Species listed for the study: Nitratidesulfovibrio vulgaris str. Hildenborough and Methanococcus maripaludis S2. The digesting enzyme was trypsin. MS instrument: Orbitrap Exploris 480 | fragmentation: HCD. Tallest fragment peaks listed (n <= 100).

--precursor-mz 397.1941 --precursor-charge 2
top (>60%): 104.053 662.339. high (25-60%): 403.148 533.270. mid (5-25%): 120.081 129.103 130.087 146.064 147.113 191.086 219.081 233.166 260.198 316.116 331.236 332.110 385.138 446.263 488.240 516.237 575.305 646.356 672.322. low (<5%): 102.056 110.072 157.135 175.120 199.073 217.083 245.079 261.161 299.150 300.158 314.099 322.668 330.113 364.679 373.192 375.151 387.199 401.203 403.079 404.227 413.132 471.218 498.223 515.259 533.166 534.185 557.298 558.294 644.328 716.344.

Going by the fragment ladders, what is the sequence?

The neutral mass is 792.374 Da for the 2+ precursor at m/z 397.1941.

y ladder from the C-terminus, baseline water + proton = 19.018:
y1 147.113: +128.095 = K
y2 260.198: +113.085 = L/I
y3 331.236: +71.038 = A
y4 446.263: +115.027 = D
y5 575.305: +129.042 = E
y6 662.339: +87.034 = S
From the final y ion to the whole peptide (MH+): 131.04 = M

For the b series, read from the N-terminus and start from a proton (1.007):
b2 219.081: +218.074 = a gap that could be A + M(+15.99), or M + S
b(n) 534.185: +315.104 = a gap that could be E + W
Mass difference, last b ion to MH+ minus H2O: 241.19 = a gap that could be K + L/I

Peptide match MSEDAIK; calc. mass 792.369 Da. Telling L from I takes more than these masses.

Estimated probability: 0.99
Ions assigned:
- immonium E, 102.056
- immonium M, 104.053
- y1-H2O, 129.103
- y1-NH3, 130.087
- y1, 147.113
- a2, 191.086
- internal SE-H2O, 199.073
- internal SE, 217.083
- b2, 219.081
- internal ED, 245.079
- y2, 260.198
- internal DAI, 300.158
- internal SED-H2O, 314.099
- internal EDA, 316.116
- y6-H2O++, 322.668
- b3-H2O, 330.113
- y3, 331.236
- internal SED, 332.110
- internal SEDA, 403.148
- y4, 446.263
- b5, 534.185
- y5-H2O, 557.298
- y5, 575.305
- y6-H2O, 644.328
- y6, 662.339